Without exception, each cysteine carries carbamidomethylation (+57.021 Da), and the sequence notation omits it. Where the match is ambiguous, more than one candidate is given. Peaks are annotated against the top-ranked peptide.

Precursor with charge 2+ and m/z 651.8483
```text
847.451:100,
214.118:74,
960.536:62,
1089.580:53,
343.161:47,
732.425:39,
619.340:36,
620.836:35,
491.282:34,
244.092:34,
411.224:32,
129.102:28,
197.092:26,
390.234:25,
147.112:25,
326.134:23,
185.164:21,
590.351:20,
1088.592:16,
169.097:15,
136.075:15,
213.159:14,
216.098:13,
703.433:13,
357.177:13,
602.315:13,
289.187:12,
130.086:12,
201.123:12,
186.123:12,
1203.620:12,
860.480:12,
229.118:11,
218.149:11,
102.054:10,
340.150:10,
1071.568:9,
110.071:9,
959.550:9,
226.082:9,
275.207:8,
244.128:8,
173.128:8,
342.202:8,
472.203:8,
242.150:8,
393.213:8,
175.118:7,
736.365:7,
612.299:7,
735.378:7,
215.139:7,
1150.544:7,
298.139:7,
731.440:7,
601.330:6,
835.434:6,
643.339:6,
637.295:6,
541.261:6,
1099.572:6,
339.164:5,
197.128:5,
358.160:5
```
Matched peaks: 147.11 = y1 +K, 218.15 = y2 +A, 289.19 = y3 +A, 390.23 = y4 +T, 491.28 = y5 +T, 619.34 = y6 +Q, 732.43 = y7 +I, 847.45 = y8 +D, 960.54 = y9 +L, 1089.58 = y10 +E, 1203.62 = y11 +N, 602.32 = y11 2+, 214.12 = b2 +VN, 343.16 = b3 +E, 129.10 = y1-H2O, 130.09 = y1-NH3, 201.12 = y2-NH3, 601.33 = y6-H2O, 1071.57 = y10-H2O, 197.09 = b2-NH3, 326.13 = b3-NH3, 186.12 = a2, 643.34 = precursor-NH3 2+, 216.10 = NE-CO internal, 226.08 = NE-H2O internal, 229.12 = LD internal, 242.15 = IQ internal, 244.09 = NE internal, 244.13 = TAA internal, 339.16 = NEL-H2O internal, 340.15 = ELD-H2O internal, 357.18 = NEL internal, 358.16 = ELD internal, 472.20 = NELD internal, 102.05 = imm. E
Possible identities:
1. VNELDIQTTAAK (confidence 99%)
Mods: none
Chemical formula: C55H95N15O21
Share of listed intensity explained: 71%
Backbone bonds with an ion: 11 of 11
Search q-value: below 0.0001
Likely also present: IVEVEVESLRK [z=2] - 213.16 = b2, 342.20 = b3, 731.44 = y6, 860.48 = y7, 959.55 = y8, 1088.59 = y9

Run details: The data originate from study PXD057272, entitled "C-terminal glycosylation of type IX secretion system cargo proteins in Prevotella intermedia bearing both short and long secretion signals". The origin of the sample is Prevotella intermedia ATCC 25611 = DSM 20706. Sample details: strain: ATCC 25611; medium: brain-heart infusion and tryptic soy broth with hemin, vitamin K and cysteine; time: 24 h growth. Proteins were cut into peptides with trypsin. Spectra were acquired on Orbitrap Fusion Lumos.